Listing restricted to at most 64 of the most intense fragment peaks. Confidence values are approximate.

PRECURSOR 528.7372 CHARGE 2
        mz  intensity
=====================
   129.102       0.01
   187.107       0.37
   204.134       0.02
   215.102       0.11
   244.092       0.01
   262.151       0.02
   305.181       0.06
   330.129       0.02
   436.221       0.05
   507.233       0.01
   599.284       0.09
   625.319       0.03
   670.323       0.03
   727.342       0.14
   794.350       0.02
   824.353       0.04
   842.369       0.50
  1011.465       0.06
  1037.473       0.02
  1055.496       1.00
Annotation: nothing assigned
Call: unassigned
Measured neutral mass: 1055.460 Da

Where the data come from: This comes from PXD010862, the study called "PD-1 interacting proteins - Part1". The biological material was derived from Mus musculus. The protease here was trypsin. Measured on Orbitrap Fusion Lumos. Note that fragments of known charge are reported as if singly charged.